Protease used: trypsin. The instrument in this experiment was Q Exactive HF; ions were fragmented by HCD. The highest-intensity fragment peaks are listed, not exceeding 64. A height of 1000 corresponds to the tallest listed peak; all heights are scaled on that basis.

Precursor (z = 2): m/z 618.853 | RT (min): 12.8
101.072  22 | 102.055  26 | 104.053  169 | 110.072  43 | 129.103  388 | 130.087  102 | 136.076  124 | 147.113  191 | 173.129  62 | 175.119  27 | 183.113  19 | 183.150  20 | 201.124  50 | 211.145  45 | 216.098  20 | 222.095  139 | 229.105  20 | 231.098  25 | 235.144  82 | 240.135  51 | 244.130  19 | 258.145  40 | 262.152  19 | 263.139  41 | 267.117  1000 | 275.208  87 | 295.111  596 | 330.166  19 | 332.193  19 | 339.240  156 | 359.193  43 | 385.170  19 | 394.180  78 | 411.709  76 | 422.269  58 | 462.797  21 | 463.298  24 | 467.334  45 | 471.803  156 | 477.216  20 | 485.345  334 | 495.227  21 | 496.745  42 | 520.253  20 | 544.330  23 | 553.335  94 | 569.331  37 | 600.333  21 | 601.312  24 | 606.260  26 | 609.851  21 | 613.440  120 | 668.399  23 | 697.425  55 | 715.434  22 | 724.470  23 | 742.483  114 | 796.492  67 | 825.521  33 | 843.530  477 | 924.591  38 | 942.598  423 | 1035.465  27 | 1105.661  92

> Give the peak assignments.
102.055 (immonium E) | 104.053 (immonium M) | 129.103 (y(1)-H2O+) | 130.087 (y(1)-NH3+) | 136.076 (immonium Y) | 147.113 (y(1)+) | 173.129 (int. VT-CO) | 183.113 (int. VT-H2O) | 183.150 (int. PL-CO) | 201.124 (int. VT) | 211.145 (int. PL) | 231.098 (int. TE) | 235.144 (int. YV-CO) | 240.135 (int. EK-H2O) | 258.145 (int. EK) | 263.139 (int. YV) | 267.117 (a(2)+) | 275.208 (y(2)+) | 295.111 (b(2)+) | 330.166 (int. VTE) | 339.240 (int. KPL) | 359.193 (int. TEK) | 394.180 (b(3)+) | 422.269 (y(7)++) | 462.797 (y(8)-H2O++) | 463.298 (y(8)-H2O++ 13C) | 467.334 (y(4)-H2O+) | 471.803 (y(8)++) | 477.216 (b(4)-H2O+) | 485.345 (y(4)+) | 495.227 (b(4)+) | 544.330 (y(9)-H2O++) | 553.335 (y(9)++) | 606.260 (b(5)-H2O+) | 609.851 (parent-H2O++) | 613.440 (y(5)+) | 724.470 (y(6)-H2O+) | 742.483 (y(6)+) | 825.521 (y(7)-H2O+) | 843.530 (y(7)+) | 924.591 (y(8)-H2O+) | 942.598 (y(8)+) | 1105.661 (y(9)+)

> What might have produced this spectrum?
MYVTEKPLKK
Estimated probability: 99%

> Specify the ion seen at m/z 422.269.
The annotation at m/z 422.269 is y(7)++, which stands for the last 7 residues (TEKPLKK), charge 2+.

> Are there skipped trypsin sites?
Number missed: 1, directly after K9.

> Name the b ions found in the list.
b2, b3 and b4.

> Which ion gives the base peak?
The peak at m/z 267.117 is a(2)+: the first 2 residues (MY), charge 1+, minus CO.